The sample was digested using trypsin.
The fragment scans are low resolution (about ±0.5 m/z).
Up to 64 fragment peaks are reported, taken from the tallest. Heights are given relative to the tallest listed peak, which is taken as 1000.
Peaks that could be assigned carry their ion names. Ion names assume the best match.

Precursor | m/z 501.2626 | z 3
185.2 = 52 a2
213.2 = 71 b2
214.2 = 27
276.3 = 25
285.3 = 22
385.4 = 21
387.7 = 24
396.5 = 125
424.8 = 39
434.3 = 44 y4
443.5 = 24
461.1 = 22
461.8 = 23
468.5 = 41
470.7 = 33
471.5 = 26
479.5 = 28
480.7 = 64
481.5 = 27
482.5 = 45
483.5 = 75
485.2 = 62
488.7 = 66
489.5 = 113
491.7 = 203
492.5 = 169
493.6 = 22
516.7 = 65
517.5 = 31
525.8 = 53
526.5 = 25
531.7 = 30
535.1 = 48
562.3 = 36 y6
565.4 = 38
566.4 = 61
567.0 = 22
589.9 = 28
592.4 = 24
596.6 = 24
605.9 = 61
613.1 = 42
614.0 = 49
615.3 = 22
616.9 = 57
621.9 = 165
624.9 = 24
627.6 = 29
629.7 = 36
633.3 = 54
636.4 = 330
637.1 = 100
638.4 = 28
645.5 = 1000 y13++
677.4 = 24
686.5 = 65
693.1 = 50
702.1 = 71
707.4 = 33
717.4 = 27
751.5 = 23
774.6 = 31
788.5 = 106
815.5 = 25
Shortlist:
1. VLGTVGHEFGATTGR (0.99)
Mods: none; Theoretical neutral mass: 1500.7685 Da; Share of listed intensity explained: 27%; Bond coverage: 3 of 14; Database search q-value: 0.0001; Precursor neutral mass: 1500.766 Da